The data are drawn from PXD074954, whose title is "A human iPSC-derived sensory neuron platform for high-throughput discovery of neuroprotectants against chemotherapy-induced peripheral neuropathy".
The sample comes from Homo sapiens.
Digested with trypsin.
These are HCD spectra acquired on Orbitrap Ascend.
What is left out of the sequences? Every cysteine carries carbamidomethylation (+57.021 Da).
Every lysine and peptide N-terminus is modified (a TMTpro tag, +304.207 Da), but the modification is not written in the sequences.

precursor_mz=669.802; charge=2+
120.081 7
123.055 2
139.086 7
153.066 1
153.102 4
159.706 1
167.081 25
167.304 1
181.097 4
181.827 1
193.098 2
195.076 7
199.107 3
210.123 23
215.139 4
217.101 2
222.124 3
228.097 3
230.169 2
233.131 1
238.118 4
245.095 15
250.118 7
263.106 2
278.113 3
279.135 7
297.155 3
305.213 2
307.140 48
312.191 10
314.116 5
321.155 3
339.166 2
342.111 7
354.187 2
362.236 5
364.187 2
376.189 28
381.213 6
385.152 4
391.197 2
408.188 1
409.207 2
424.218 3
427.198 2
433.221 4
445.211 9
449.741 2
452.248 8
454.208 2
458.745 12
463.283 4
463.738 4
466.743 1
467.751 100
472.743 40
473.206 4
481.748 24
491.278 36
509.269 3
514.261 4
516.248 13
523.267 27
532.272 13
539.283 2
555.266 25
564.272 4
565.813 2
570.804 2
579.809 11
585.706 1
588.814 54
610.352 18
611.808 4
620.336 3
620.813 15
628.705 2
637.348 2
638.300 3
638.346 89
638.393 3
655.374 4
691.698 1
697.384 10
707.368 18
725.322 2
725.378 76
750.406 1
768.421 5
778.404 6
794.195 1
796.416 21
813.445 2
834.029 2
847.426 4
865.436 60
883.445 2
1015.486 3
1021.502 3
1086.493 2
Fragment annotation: 279.14 -> y2, 376.19 -> y3, 362.24 -> b1, 491.28 -> b2, 638.35 -> b3, 725.38 -> b4, 796.42 -> b5, 215.14 -> y2-CH4SO, 312.19 -> y3-CH4SO, 445.21 -> y4-H3PO4, 516.25 -> y5-H3PO4, 620.34 -> b3-H2O, 707.37 -> b4-H2O, 778.40 -> b5-H2O, 865.44 -> b6-H3PO4, 463.28 -> a2, 610.35 -> a3, 697.38 -> a4, 768.42 -> a5, 620.81 -> parent-H3PO4^2, 120.08 -> imm. F, 305.21 -> intact tag
Possible peptides:
1. GEFSAS(ph)PM(ox)L | 99%
Formula: C49[13C]7H89N10[15N]2O21PS
Theoretical neutral mass: 1337.5899 Da
Backbone bonds with an ion: 7 of 8
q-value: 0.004
Observed mass: 1337.589 Da
Stretches of unproven order: M8-L9